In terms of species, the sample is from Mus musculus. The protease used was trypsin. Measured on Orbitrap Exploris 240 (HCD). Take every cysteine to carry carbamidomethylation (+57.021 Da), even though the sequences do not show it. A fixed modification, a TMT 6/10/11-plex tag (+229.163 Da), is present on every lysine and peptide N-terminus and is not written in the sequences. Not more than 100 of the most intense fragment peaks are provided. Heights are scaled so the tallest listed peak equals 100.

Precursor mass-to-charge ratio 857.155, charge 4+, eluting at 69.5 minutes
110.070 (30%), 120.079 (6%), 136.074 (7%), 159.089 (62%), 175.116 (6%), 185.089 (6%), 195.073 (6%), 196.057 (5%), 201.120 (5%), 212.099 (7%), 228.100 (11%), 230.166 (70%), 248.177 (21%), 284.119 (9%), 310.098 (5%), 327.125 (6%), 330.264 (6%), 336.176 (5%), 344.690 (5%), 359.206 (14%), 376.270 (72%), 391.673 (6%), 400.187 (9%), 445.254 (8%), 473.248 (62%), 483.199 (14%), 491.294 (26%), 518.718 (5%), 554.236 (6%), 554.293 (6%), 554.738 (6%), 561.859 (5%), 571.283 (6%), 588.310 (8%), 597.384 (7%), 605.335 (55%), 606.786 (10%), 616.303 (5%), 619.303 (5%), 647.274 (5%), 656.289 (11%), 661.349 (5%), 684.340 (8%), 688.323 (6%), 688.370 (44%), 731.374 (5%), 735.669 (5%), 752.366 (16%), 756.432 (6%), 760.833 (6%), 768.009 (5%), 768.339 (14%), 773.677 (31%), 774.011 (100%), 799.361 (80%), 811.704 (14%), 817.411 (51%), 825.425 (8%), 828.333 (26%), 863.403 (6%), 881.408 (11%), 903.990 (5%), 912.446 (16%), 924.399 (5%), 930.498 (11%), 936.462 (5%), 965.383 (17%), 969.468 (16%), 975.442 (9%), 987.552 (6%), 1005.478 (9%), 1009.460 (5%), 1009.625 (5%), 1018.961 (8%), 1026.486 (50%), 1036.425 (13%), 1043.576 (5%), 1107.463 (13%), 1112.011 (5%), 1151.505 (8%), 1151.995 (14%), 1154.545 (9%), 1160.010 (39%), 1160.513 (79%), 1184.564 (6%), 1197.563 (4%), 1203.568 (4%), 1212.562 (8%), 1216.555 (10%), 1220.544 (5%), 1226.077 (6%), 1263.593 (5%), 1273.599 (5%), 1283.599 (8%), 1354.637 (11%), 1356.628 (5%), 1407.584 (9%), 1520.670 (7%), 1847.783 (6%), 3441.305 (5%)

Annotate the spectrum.
110.070 (immonium H); 159.089 (immonium W); 230.166 (tag ion); 284.119 (internal PAD); 327.125 (internal PND); 359.206 (b1); 376.270 (y1); 445.254 (a2); 473.248 (b2); 491.294 (y2); 554.293 (y7(2+)); 588.310 (y3-NH3); 605.335 (y3); 684.340 (b4); 688.370 (y4-CH4SO); 752.366 (y4); 773.677 (b20(3+)); 799.361 (b5); 817.411 (y5-CH4SO); 863.403 (y5-H2O); 881.408 (y5); 912.446 (b6); 930.498 (y6-CH4SO); 969.468 (b7); 1009.460 (b8-NH3); 1026.486 (b8); 1043.576 (y7-CH4SO); 1151.505 (b20-NH3(2+)); 1160.010 (b20(2+)); 1160.513 (b20(2+) M+1); 1184.564 (a9); 1212.562 (b9); 1216.555 (b21(2+)); 1220.544 (y20-NH3(2+)); 1283.599 (b10); 1354.637 (b11)

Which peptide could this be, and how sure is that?
1. ENPNDLGGWAAHGDRESPADLLEM[Oxidation]NDK (99%)